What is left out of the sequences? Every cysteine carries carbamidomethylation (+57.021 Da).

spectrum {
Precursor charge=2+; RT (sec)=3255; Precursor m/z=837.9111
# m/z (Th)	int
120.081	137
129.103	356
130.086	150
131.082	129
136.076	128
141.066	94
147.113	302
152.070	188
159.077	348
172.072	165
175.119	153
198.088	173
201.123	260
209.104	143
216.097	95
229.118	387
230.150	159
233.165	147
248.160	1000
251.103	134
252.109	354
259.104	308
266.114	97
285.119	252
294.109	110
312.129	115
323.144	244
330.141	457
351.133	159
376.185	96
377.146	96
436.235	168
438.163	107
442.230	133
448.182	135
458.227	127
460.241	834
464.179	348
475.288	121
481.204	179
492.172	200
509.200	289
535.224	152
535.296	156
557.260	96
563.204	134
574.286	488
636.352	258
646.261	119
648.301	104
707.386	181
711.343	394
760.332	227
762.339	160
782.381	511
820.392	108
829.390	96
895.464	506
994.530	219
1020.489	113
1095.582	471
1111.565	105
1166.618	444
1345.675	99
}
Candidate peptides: no confident match

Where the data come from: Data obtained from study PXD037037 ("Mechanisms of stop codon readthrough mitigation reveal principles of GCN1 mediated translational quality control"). Organisms in this study: Caenorhabditis elegans and Homo sapiens. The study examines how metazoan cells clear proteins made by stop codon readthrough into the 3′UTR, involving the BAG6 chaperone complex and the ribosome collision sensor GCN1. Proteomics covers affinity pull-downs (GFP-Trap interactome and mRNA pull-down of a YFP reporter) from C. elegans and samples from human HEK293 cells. Enzyme used for proteolysis: trypsin. Tandem mass spectra were obtained on Q Exactive HF by means of HCD fragmentation.